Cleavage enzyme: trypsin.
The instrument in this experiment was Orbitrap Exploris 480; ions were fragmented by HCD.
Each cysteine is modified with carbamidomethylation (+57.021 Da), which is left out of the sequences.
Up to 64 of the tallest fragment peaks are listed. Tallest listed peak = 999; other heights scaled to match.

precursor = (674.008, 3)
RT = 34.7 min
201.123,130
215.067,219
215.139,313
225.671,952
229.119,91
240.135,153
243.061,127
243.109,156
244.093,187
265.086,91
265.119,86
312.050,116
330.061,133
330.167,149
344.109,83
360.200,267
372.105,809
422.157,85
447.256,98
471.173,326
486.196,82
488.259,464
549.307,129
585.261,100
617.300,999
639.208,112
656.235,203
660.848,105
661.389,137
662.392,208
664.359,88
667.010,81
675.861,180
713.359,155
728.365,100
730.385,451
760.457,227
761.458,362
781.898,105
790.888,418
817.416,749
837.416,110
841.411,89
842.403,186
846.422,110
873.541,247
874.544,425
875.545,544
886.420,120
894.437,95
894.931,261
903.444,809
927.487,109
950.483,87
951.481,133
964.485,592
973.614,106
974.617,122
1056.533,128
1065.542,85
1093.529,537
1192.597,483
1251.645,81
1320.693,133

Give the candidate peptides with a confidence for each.
TLNENQKVEFSIEQGQR
Estimated confidence: 99%
Could also be: none found

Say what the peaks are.
201.12  int SI
215.14  b2
229.12  int VE
243.11  int NQ
244.09  int NE
330.17  int SIE
360.20  y3
486.20  int NENQ
488.26  y4
617.30  y5
660.85  y11(2+)
713.36  y6-NH3
730.39  y6
781.90  y13(2+)
817.42  y7
837.42  y14-H2O(2+)
846.42  y14(2+)
894.44  y15-H2O(2+)
894.93  y15-NH3(2+)
903.44  y15(2+)
927.49  b8
951.48  y16-NH3(2+)
964.49  y8
1056.53  b9
1093.53  y9
1192.60  y10
1320.69  y11

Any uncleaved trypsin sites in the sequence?
1: after K7.